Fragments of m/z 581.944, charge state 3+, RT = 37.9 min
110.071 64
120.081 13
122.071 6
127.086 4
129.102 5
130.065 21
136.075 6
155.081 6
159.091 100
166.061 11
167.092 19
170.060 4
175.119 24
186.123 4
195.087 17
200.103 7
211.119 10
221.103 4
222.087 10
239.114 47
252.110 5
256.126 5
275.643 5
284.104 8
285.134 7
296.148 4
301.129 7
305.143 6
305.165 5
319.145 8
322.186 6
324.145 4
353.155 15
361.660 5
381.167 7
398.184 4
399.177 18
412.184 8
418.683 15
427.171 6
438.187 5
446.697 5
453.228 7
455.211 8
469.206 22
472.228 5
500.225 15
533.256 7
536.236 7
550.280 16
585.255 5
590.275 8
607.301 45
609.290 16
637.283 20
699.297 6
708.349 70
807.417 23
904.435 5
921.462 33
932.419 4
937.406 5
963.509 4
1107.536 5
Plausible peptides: {"THNFHWNVTGPMFR": "very high"}
Elemental formula: C80H110N24O19S
Monoisotopic mass: 1742.8100 Da
Intensity explained: 78%
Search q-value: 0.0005
Order not fixed by the main ion series: T1-H2
What each peak is: 159.091 [immonium W]; 708.349 [y6]; 110.071 [immonium H]; 239.114 [b2]; 607.301 [y5]; 921.462 [y8]; 175.119 [y1]; 807.417 [y7]; 469.206 [b7^2]; 637.283 [b5]; 399.177 [int HNF]; 550.280 [y4]; 609.290 [a5]; 500.225 [b4]; 353.155 [b3]; 120.081 [immonium F]; 211.119 [a2]; 590.275 [y5-NH3]; 319.145 [b5^2]; 412.184 [b6^2]; 533.256 [y4-NH3]; 453.228 [y3]; 285.134 [int FH]; 536.236 [int HNFH]; 301.129 [int WN]; 322.186 [y2]; 155.081 [int GP]; 1107.536 [y9]; 904.435 [y8-NH3]; 275.643 [y4^2]; 438.187 [int HWN]; 472.228 [a4]; 252.110 [int HN]; 937.406 [b7]; 585.255 [int NFHW]; 221.103 [b2-H2O]; 324.145 [int HW]; 296.148 [int HW-CO]; 127.086 [int GP-CO]

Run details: The digesting enzyme was trypsin. Precursors were fragmented using HCD; instrument: LTQ Orbitrap Velos.